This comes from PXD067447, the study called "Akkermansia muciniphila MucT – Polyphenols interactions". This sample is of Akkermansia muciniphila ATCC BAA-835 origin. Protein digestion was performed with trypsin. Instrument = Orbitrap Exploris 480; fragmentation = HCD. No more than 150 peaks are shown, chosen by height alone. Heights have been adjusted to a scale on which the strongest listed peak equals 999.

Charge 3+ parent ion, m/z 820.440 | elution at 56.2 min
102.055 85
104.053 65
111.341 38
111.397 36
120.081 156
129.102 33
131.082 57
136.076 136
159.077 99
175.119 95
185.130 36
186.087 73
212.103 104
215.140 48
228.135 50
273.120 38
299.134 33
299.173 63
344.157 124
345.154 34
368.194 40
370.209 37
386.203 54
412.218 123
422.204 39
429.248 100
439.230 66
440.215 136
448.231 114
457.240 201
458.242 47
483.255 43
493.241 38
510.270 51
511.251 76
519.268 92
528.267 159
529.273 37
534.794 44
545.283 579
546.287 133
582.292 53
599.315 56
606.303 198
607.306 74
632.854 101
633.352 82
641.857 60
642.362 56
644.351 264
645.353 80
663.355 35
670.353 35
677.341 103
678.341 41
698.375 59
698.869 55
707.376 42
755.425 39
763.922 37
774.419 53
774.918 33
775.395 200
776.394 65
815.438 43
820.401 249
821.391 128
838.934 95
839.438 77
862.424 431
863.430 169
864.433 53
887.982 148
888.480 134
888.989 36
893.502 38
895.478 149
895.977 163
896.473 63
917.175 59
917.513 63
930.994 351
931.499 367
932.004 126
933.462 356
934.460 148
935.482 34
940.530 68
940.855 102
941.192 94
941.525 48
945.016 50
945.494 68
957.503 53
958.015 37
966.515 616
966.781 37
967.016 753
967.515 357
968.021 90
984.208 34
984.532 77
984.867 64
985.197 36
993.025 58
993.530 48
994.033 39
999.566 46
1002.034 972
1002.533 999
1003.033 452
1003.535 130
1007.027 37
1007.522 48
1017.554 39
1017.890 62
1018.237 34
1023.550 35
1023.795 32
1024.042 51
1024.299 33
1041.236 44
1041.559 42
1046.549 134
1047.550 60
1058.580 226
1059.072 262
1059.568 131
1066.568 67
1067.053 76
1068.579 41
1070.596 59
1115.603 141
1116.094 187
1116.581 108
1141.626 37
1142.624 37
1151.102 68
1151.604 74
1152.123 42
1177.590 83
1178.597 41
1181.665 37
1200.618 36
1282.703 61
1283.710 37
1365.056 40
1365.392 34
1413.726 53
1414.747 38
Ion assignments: 1002.53 -> y18^2 isotope; 1002.03 -> y18^2; 967.02 -> y17^2 isotope; 966.52 -> y17^2; 545.28 -> y4; 1003.03 -> y18^2 2nd isotope; 862.42 -> y7; 931.50 -> y16^2 isotope; 967.52 -> y17^2 2nd isotope; 933.46 -> y8; 930.99 -> y16^2; 644.35 -> y5; 1059.07 -> y19^2 isotope; 1058.58 -> y19^2; 457.24 -> b5; 775.40 -> y6; 863.43 -> y7 isotope; 895.98 -> y15^2 isotope; 895.48 -> y15^2; 934.46 -> y8 isotope; 1115.60 -> y20^2; 440.22 -> b5-NH3; 1046.55 -> y9; 546.29 -> y4 isotope; 1059.57 -> y19^2 2nd isotope; 1003.54 -> y18^2 3rd isotope; 932.00 -> y16^2 2nd isotope; 344.16 -> b4; 448.23 -> y3; 212.10 -> b3-H2O; 632.85 -> b13-H2O^2; 429.25 -> a5; 159.08 -> b2; 175.12 -> y1; 838.93 -> y14^2; 968.02 -> y17^2 3rd isotope; 102.06 -> imm(E); 1177.59 -> y10; 633.35 -> b13-H2O^2 isotope; 645.35 -> y5 isotope; 839.44 -> y14^2 isotope; 511.25 -> b6-NH3; 186.09 -> int AN; 439.23 -> b5-H2O; 776.39 -> y6 isotope; 104.05 -> imm(M); 896.47 -> y15^2 2nd isotope; 299.17 -> int ANL; 1282.70 -> b13; 641.86 -> b13^2; 1047.55 -> y9 isotope; 698.38 -> b14-H2O^2; 993.03 -> y18-H2O^2; 131.08 -> a2; 599.32 -> b7; 642.36 -> a8; 386.20 -> int SANL; 774.42 -> y13^2; 864.43 -> y7 2nd isotope; 582.29 -> b7-NH3; 957.50 -> y17-H2O^2; 510.27 -> b6-H2O; 228.14 -> int NL; 993.53 -> y18-H2O^2 isotope; 215.14 -> int LT; 458.24 -> b5 isotope; 534.79 -> b11^2; 707.38 -> b14^2; 1178.60 -> y10 isotope; 1068.58 -> b11; 994.03 -> y18-H2O^2 2nd isotope; 273.12 -> int SAN; 1283.71 -> b13 isotope; 370.21 -> int ANLA; 763.92 -> b15^2; 1181.67 -> b12; 185.13 -> int LA; 670.35 -> b8; 774.92 -> y13^2 isotope
Interpretation: ASANLAAALERLTMLASMVPSWR
Est. probability: 99%
Calculated mass: 2458.2825 Da | Bonds covered: 20 of 22 | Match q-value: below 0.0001 | From protein: Enolase C-terminal domain-containing protein (Amuc_1816, B2UN23) | Residues: 122-144 | Stretches of unproven order: A1-S2, S21-W22